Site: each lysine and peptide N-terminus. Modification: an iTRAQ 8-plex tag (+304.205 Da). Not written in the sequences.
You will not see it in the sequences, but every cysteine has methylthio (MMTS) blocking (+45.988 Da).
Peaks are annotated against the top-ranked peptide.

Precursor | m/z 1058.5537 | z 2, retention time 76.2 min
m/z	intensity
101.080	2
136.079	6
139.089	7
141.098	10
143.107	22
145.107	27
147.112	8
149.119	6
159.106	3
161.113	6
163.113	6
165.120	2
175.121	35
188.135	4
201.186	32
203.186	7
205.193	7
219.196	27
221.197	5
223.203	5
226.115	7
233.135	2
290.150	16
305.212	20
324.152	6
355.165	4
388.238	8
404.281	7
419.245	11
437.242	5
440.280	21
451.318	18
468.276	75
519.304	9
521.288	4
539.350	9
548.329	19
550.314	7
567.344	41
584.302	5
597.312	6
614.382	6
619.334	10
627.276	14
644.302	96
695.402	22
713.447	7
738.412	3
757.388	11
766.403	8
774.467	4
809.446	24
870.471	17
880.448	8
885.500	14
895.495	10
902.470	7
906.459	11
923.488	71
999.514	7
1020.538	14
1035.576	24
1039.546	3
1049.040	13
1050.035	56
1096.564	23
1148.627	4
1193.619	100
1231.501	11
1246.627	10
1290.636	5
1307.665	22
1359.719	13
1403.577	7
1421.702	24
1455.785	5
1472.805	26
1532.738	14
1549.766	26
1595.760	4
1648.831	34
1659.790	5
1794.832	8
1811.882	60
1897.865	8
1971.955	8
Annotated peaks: -
Best hit: no peptide assigned

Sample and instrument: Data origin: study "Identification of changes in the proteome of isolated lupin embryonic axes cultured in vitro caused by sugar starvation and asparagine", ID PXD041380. Species listed for the study: Lupinus albus and Lupinus mutabilis. The sample: material: embryonic axes; time: 96 h in vitro culture; medium: Heller medium. Protease: trypsin. Instrument | Q Exactive.